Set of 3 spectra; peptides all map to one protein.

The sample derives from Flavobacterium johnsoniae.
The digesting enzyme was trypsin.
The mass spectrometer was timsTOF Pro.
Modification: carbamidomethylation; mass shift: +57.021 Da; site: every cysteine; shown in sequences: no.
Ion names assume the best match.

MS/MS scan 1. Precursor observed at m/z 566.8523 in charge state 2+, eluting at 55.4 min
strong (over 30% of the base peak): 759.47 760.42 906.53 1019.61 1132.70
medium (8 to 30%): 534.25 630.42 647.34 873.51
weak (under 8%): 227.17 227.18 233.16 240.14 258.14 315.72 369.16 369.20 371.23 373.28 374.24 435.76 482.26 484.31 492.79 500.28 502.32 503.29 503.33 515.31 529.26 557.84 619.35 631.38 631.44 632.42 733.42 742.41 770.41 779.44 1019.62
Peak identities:
373.28  y3+ +IIK
502.32  y4+ +E
630.42  y5+ +K
315.72  y5++
759.47  y6+ +E
906.53  y7+ +F
1019.61  y8+ +L
227.18  b2+ +LL
374.24  b3+ +F
503.29  b4+ +E
631.38  b5+ +K
760.42  b6+ +E
873.51  b7+ +I
484.31  y4-H2O+
371.23  y6-H2O++
742.41  b6-H2O+
557.84  precursor-H2O++
1132.70  precursor+
258.14  EK internal
534.25  FEKE internal
Possible identities:
* LLFEKEIIK 99%

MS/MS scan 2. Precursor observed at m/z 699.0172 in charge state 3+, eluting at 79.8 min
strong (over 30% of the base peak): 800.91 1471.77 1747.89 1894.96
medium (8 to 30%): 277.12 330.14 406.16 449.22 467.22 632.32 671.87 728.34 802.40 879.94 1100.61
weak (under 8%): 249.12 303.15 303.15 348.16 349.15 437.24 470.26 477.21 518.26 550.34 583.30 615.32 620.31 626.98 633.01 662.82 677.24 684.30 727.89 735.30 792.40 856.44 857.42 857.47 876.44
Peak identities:
518.26  y4+
437.24  y7++ +LNK
1100.61  y9+ +NI
615.32  y10++ +E
671.87  y11++ +L
1471.77  y12+ +E
800.91  y13++ +E
1747.89  y14+ +F
583.30  y14+++
1894.96  y15+ +F
632.32  y15+++
348.16  b3+ +EAF
727.89  y12-NH3++
792.40  y13-NH3++
330.14  b3-H2O+
477.21  b4-H2O+
735.30  b6-H2O+
249.12  FE-CO internal
277.12  FE internal
406.16  FEE internal
470.26  LENI internal
Possible identities:
* EAFFEELENILNKNQEK 99%

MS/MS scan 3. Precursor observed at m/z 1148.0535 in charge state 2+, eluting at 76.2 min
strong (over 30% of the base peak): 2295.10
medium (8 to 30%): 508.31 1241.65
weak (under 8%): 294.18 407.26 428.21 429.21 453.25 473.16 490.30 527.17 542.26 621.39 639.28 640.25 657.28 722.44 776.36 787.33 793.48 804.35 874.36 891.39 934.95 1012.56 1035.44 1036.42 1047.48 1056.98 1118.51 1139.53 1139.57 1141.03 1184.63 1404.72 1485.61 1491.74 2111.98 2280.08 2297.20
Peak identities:
294.18  y2+ +FK
407.26  y3+ +L
508.31  y4+ +T
621.39  y5+ +L
722.44  y6+ +T
793.48  y7+ +A
1184.63  y11+
1241.65  y12+ +G
1404.72  y13+ +Y
1491.74  y14+ +S
428.21  b4+
542.26  b5+ +N
657.28  b6+ +D
804.35  b7+ +F
891.39  b8+ +S
490.30  y4-H2O+
1047.48  y19-NH3++
787.33  b7-NH3+
874.36  b8-NH3+
776.36  a7+
1139.53  precursor-NH3++
2295.10  precursor+
Possible identities:
* AINENDFSYGGNGYATLTLFK 99%

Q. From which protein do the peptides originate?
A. Metallophosphoesterase (Fjoh_4929, A5FA43).

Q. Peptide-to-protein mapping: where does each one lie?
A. EAFFEELENILNKNQEK (214-230), AINENDFSYGGNGYATLTLFK (342-362), LLFEKEIIK (380-388).

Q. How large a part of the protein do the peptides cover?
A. Out of 1243 residues, 47; that is 4%.